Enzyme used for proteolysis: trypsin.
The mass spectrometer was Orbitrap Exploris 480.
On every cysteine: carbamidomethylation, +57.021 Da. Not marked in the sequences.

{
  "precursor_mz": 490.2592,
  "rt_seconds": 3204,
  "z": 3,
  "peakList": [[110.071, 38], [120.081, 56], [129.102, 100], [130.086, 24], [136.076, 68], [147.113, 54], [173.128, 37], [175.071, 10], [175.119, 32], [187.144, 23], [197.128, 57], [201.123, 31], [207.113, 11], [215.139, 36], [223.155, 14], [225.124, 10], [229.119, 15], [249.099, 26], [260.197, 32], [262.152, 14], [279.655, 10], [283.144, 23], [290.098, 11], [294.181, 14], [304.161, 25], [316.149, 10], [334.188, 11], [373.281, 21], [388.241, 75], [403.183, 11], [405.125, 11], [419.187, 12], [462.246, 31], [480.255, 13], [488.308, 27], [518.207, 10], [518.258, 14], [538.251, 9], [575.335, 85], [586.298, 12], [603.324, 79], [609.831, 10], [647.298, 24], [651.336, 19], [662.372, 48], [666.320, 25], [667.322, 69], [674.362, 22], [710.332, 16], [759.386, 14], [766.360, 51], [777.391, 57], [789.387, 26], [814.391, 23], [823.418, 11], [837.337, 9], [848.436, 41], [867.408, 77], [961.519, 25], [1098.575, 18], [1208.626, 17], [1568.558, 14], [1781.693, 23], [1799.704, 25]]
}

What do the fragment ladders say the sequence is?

For the precursor at m/z 490.2592 in charge state 3+, the neutral mass is 1467.756 Da.

y ladder as read from the C-terminus, with water plus a proton (19.018) as the base:
y1 147.113: +128.095 = K
y2 260.197: +113.084 = L/I
y3 373.281: +113.084 = L/I
y4 488.308: +115.027 = D
y5 575.335: +87.027 = S
y6 662.372: +87.037 = S
y7 777.391: +115.019 = D
y8 848.436: +71.045 = A
y9 961.519: +113.083 = L/I
y10 1098.575: +137.056 = H
Last y ion to whole peptide (MH+): 370.19 = a gap, not read here

So far the sequence reads (370.19 Da)HLADSSDLLK, with masses in place of the unread parts. Leu and Ile weigh the same, so both are written L.

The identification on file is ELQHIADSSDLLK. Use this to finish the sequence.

370.19: ELQ, 370.185 by calculation
Total: 1467.757 Da calculated, 1467.756 Da from the precursor.

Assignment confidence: 99%
Matched peaks: 110.07 Imm-H | 129.10 y1-H2O | 130.09 y1-NH3 | 147.11 y1 | 187.14 y3++ | 215.14 a2 | 225.12 b2-H2O | 260.20 y2 | 290.10 internal DSS | 316.15 internal SDL | 373.28 y3 | 403.18 internal SSDL | 405.13 internal DSSD | 488.31 y4 | 575.34 y5 | 603.32 b5-H2O | 662.37 y6 | 674.36 b6-H2O | 759.39 y7-H2O | 777.39 y7 | 789.39 b7-H2O | 848.44 y8 | 961.52 y9 | 1098.58 y10 | 1208.63 y11-H2O